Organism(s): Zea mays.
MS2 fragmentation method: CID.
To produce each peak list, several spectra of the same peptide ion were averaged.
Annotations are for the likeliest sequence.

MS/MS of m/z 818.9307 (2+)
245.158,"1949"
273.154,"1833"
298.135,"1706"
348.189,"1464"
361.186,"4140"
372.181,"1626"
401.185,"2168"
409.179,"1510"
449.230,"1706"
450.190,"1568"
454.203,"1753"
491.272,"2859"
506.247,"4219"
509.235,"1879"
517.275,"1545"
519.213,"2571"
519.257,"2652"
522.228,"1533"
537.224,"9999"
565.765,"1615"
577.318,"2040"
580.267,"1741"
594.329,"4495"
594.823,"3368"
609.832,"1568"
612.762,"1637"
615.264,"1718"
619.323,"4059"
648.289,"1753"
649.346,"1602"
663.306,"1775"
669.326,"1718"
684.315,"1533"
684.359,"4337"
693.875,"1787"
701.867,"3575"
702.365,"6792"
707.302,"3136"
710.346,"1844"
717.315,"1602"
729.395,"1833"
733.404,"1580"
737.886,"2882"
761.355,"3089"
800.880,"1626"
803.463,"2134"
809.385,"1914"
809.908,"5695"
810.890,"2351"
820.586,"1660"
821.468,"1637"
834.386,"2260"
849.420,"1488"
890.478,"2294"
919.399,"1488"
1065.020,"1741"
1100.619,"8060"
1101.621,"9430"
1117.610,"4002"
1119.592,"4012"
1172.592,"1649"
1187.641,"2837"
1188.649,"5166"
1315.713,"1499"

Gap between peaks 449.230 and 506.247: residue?
Gap of 57.017 observed, consistent with residue mass 57.021 for glycine (G).

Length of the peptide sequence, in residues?
It contains 16 residues.

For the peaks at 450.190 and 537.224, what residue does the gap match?
Observed 87.034, residue mass 87.032, matched to serine (S).

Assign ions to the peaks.
y4 449.230, y5 506.247, y6 619.323, y8 803.463, y9 890.478, y11 1100.619, y12 1187.641, y12++ 594.329, y13 1315.713, y14++ 701.867, b4 450.190, b5 537.224, b8 834.386, y13-H2O++ 649.346, b5-H2O 519.213, a5 509.235, precursor-H2O++ 809.908, internal LGNS 372.181, y12++ isotope 594.823, y11 isotope 1101.621

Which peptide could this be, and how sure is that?
#1 YASQSPISALLGNSTK (high, 99%)

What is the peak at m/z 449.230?
The signal at m/z 449.230 is annotated y4: the last 4 residues (NSTK), charge 1+.

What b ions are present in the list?
b4, b5 and b8.

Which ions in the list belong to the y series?
y4, y5, y6, y8, y9, y11, y12, y13 and y14.

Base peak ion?
The annotation at m/z 537.224 is b5, which stands for the first 5 residues (YASQS), charge 1+.